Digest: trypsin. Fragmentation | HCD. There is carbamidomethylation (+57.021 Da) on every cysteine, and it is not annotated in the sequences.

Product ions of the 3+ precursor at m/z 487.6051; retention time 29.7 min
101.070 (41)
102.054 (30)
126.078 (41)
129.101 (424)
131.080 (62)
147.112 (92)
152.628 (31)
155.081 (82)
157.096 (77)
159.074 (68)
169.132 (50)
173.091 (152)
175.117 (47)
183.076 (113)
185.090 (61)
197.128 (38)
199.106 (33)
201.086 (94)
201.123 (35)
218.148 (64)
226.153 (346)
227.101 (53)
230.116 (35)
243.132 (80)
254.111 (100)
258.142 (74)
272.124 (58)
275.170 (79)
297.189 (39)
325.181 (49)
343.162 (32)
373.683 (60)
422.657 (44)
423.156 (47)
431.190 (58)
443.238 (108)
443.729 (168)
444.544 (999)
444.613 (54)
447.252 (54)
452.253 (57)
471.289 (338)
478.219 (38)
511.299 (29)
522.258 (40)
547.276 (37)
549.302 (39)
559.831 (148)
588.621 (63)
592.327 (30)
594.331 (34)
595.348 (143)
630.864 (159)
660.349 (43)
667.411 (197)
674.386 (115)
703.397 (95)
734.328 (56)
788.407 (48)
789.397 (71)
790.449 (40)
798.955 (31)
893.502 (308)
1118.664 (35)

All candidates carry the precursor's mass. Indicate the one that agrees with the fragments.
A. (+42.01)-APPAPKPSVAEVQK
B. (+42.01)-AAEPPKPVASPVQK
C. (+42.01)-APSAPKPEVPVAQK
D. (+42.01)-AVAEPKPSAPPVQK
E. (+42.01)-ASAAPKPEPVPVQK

Which one? E, (+42.01)-ASAAPKPEPVPVQK. b and y ions matched in the spectrum: 3 for A, 6 for B, 4 for C, 4 for D and 15 for E.

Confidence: 99%
Peak assignments:
147.112 y1 +K
275.170 y2 +Q
471.289 y4 +PV
667.411 y6 +PV
893.502 y8 +PE
447.252 y8^2
511.299 y9^2 +K
1118.664 y10 +P
559.831 y10^2
595.348 y11^2 +A
630.864 y12^2 +A
674.386 y13^2 +S
201.086 b2 +(+42.01)-AS
272.124 b3 +A
343.162 b4 +A
129.101 y1-18
258.142 y2-17
183.076 b2-18
254.111 b3-18
173.091 a2
297.189 internal APK
549.302 internal PKPEP
101.070 Q immonium
102.054 E immonium